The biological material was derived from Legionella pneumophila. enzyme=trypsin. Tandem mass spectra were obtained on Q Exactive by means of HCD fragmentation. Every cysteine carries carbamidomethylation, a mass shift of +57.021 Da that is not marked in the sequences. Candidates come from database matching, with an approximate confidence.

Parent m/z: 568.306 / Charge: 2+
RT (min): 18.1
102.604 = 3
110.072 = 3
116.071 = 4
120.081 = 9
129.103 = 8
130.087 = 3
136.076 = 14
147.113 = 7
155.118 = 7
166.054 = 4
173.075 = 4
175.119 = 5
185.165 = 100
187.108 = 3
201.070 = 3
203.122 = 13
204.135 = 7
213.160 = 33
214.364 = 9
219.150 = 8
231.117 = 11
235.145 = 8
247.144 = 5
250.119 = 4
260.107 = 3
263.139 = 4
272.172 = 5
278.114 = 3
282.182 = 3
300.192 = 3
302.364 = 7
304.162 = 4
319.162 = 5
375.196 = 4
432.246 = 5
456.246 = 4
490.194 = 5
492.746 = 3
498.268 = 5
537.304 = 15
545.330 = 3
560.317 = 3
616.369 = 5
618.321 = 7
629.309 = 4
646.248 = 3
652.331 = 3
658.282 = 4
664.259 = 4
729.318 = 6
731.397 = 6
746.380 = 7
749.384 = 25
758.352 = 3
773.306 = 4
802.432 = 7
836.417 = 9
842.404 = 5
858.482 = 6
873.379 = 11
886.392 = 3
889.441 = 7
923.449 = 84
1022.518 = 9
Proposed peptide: IVSSPDGGYIK [high, 99%]
Calculated monoisotopic mass: 1134.5921 Da; Bonds covered: 7 of 10; Observed mass: 1134.597 Da; Termini: one end was not made by the enzyme; Order taken from the database: G7-I10
Matched peaks: a2 185.165, y9 923.449, b2 213.160, y7 749.384, y5 537.304, immonium Y 136.076, y8 836.417, y10 1022.518, y1-H2O 129.103, y1 147.113, internal PDGGY 490.194, y7^2 375.196, y1-NH3 130.087, b3-H2O 282.182, b3 300.192, internal GGY 278.114, y6 652.331, internal VS 187.108